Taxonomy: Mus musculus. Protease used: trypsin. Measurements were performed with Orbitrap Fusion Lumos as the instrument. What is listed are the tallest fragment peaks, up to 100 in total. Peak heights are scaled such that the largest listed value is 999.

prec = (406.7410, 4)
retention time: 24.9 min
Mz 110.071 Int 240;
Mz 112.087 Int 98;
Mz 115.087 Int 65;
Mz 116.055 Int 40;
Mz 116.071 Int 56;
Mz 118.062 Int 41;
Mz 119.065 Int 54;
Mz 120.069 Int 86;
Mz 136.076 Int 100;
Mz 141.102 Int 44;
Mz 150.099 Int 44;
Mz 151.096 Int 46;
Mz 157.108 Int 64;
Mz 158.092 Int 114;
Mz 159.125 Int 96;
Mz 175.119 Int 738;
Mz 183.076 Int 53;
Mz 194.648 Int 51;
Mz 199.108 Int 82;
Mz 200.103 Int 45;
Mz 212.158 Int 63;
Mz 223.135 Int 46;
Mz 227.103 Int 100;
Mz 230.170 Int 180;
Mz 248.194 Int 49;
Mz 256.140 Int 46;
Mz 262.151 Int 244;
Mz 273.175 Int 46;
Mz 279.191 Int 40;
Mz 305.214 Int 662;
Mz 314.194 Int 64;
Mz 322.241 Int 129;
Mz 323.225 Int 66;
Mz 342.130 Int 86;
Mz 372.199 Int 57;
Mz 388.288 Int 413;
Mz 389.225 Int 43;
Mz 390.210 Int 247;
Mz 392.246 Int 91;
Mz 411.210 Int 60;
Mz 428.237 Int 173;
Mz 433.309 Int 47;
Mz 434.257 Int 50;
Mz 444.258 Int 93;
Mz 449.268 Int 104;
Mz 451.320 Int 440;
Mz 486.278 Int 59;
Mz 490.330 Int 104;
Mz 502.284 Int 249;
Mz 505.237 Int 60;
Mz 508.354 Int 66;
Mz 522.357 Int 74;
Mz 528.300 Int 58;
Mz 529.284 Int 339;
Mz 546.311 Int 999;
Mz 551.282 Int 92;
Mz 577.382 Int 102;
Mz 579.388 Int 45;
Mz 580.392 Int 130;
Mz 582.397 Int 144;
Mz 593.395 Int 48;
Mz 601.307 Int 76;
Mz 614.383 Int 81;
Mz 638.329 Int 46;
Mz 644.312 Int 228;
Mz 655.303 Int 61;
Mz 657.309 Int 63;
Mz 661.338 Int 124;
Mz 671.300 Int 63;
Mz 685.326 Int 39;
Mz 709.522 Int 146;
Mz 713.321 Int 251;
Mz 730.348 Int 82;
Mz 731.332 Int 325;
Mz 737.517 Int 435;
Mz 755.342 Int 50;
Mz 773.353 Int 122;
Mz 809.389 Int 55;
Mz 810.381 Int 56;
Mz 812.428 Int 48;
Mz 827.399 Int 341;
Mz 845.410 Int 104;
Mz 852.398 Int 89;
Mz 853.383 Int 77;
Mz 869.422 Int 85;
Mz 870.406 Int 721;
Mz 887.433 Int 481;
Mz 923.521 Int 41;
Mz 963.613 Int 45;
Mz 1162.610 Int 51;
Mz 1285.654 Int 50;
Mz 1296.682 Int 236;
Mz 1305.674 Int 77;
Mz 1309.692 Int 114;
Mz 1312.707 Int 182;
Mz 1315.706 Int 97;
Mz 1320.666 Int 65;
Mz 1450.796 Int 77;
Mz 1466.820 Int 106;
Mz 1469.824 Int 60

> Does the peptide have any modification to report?
Yes, it is modified: a TMTpro tag on the N-terminus and a TMTpro tag on K1.

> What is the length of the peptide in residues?
Number of residues: 8.

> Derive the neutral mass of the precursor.
The neutral mass is 1622.935 Da, from (m/z − 1.00728) × 4.

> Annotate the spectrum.
y1	175.119
y3++	223.135
y4	546.311
y5	661.338
y7	887.433
b1	737.517
b3	963.613
y1-H2O	157.108
y1-NH3	158.092
y2-NH3	314.194
y3-NH3	428.237
y4-H2O	528.300
y4-NH3	529.284
y5-NH3	644.312
y6-NH3	773.353
y7-H2O	869.422
y7-NH3	870.406
a1	709.522
int. PED	342.130
int. TNR	372.199
int. PEDTNR	713.321
immonium R-NH3	112.087
tag ion	305.214

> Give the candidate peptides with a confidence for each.
(tmtpro)-K(tmtpro)PEDTNRR [high]